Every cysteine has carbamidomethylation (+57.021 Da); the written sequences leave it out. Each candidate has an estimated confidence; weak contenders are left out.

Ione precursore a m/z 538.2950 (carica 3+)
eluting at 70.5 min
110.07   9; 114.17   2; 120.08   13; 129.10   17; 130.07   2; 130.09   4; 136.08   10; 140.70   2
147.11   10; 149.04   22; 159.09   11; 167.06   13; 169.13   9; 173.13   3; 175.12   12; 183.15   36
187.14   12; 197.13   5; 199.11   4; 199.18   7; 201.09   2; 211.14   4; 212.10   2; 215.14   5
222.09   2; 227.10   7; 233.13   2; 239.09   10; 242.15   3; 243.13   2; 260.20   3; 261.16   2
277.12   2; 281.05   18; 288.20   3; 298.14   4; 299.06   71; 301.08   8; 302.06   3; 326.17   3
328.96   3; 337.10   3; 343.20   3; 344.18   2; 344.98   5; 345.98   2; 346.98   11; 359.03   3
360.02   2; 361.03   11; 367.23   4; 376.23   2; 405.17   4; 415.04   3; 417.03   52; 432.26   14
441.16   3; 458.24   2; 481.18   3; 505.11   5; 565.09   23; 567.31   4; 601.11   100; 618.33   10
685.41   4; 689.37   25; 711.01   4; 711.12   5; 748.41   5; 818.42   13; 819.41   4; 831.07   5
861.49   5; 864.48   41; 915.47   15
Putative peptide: LQTIEIPEAWGTVR
Match confidence: 0.99
Calculated monoisotopic mass: 1611.8621 Da
Error: +0.7 ppm
Share of listed intensity explained: 15%
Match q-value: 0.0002
From protein: CD109 antigen (LOC413980, A0A7M7R9K9)
Location: 1383-1396
Protein's organism: Apis mellifera
Precursor neutral mass: 1611.863 Da
Labelled peaks: 159.09 imm(W), 175.12 y1, 242.15 b2, 326.17 b3-NH3, 343.20 b3, 432.26 y4, 458.24 y8^2+, 567.31 b5-H2O, 618.33 y5, 689.37 y6, 818.42 y7, 915.47 y8

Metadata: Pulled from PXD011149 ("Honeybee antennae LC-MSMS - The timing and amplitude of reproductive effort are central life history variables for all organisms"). The sample analysed here came from Apis mellifera. The protease used was trypsin. The data come from Q Exactive.